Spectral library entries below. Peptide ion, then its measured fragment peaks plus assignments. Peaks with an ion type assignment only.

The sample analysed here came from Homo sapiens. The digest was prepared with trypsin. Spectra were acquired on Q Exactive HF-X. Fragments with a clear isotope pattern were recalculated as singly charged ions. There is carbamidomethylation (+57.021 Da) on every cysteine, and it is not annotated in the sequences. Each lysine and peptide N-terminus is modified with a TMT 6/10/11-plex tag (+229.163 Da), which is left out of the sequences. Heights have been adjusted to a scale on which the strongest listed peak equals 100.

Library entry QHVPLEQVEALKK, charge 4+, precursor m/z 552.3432
101.071|3.7(imm. Q) 102.055|5.4(imm. E) 110.071|16.1(imm. H) 183.149|36.9(internal-PL-CO) 211.144|17.3(internal-PL)
230.170|48.7(whole tag) 248.148|16.1(b_2^2+) 258.109|5.2(internal-EQ) 340.187|12.2(internal-PLE) 358.229|31.3(b_1)
376.276|20.3(y_1) 402.750|5.2(b_5^2+) 467.294|13.6(a_2) 468.246|8.8(internal-PLEQ) 495.288|100.0(b_2)
566.363|13.8(a_3) 594.357|75.9(b_3) 628.411|3.3(y_7-H2O^2+) 691.410|11.1(b_4) 733.534|10.9(y_2)
846.619|10.7(y_3) 917.656|34.5(y_4) 933.537|6.3(b_6) 1028.688|6.7(y_5-H2O) 1046.698|68.2(y_5)
1061.596|3.9(b_7) 1103.675|34.9(precursor^2+) 1145.768|49.2(y_6) 1256.803|15.6(y_7-NH3) 1273.826|32.9(y_7)
1384.856|16.3(y_8-H2O) 1402.869|48.7(y_8) 1498.929|3.5(y_9-NH3) 1515.953|20.0(y_9) 1613.006|23.6(y_10)
P(correct): 0.99